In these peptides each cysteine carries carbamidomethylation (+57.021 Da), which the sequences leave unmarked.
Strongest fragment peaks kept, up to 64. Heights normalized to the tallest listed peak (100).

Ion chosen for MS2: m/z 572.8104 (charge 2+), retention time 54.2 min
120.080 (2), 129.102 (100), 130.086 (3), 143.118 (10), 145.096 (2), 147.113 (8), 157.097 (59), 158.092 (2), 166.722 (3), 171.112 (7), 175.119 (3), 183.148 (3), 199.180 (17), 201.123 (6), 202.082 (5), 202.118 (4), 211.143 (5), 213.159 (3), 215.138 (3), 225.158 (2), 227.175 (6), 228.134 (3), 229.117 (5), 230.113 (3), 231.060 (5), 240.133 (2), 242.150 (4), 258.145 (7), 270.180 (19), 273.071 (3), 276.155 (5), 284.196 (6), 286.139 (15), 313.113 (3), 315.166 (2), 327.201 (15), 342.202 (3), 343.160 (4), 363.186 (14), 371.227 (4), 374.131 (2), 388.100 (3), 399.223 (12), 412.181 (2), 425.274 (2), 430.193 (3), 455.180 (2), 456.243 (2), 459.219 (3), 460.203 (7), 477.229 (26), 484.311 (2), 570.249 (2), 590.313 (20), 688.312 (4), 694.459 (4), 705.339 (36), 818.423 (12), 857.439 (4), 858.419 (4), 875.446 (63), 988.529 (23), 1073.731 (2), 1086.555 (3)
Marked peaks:
147.113: y1 +K
276.155: y2 +E
363.186: y3 +S
477.229: y4 +N
590.313: y5 +I
705.339: y6 +D
818.423: y7 +I
875.446: y8 +G
988.529: y9 +I
157.097: b1 +(carb)-I
270.180: b2 +I
327.201: b3 +G
130.086: y1-NH3
258.145: y2-H2O
459.219: y4-H2O
460.203: y4-NH3
688.312: y6-NH3
857.439: y8-H2O
858.419: y8-NH3
129.102: a1
143.118: IG-CO internal
171.112: IG internal
201.123: ID-CO internal
202.082: NS internal
228.134: IN internal
229.117: ID internal
284.196: IGI internal
286.139: GID internal
315.166: INS internal
342.202: IDI internal
343.160: DIN internal
399.223: IGID internal
430.193: DINS internal
456.243: IDIN internal
Peptide call: (carb)-IIGIDINSEK (confident, 99%)
Molecular formula: C49H85N13O18
Theoretical neutral mass: 1143.6136 Da
Precursor mass error: -6.4 ppm
Explained intensity: 83%
Taxon: Homo sapiens
Neutral mass: 1143.606 Da
Order not shown by the fragments: none

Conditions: Source species: Homo sapiens. Sample details: clinical group: histologically normal; time: adult; material: liver; extract: basic reversed-phase peptide fractionation; method: basic reversed-phase fractionation, LTQ Orbitrap Velos; fraction: 13. Enzyme used for proteolysis: trypsin. The method of fragmentation was HCD.